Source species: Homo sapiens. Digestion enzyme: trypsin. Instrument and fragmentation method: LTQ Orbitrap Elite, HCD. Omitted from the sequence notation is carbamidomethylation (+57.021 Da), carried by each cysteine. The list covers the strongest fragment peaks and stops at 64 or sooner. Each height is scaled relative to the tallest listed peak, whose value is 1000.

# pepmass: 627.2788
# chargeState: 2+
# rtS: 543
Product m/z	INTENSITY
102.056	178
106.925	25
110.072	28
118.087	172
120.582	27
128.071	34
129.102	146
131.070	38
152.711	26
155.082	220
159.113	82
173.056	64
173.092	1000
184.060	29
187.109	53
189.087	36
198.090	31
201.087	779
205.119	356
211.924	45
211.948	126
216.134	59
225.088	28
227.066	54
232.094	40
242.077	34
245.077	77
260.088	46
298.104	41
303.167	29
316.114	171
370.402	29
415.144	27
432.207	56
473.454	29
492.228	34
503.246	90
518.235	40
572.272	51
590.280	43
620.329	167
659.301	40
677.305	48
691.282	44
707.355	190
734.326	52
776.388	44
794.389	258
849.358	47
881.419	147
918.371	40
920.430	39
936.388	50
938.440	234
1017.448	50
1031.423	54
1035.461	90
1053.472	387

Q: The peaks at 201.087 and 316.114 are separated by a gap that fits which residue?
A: The spacing comes out at 115.027. That corresponds to aspartate (D), residue mass 115.027.

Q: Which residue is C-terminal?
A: V (valine).

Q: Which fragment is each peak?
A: 118.087 y1 +V, 205.119 y2 +S, 492.228 y5 +EGT, 620.329 y6 +K, 707.355 y7 +S, 794.389 y8 +S, 881.419 y9 +S, 938.440 y10 +G, 1053.472 y11 +D, 201.087 b2 +AE, 316.114 b3 +D, 187.109 y2-H2O, 776.388 y8-H2O, 432.207 y9-H2O^2, 920.430 y10-H2O, 1035.461 y11-H2O, 518.235 y11-H2O^2, 298.104 b3-H2O, 1031.423 b11-H2O, 173.092 a2, 173.056 internal-DG, 189.087 internal-TS, 216.134 internal-SK, 227.066 internal-ED-H2O, 232.094 internal-GSS, 242.077 internal-DGS-H2O, 245.077 internal-ED, 260.088 internal-DGS, 303.167 internal-SSK, 102.056 E immonium

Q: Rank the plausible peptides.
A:
1. AEDGSSSKEGTSV | 99%

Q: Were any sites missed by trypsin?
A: 1 altogether: after K8.

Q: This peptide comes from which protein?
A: Ribosome-binding protein 1 (RRBP1, Q9P2E9), residues 1398 to 1410.

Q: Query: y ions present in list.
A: y1, y2, y5, y6, y7, y8, y9, y10 and y11.

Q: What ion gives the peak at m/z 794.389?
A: The peak at m/z 794.389 is assigned to y8, which represents the last 8 residues (SSKEGTSV), charge 1+.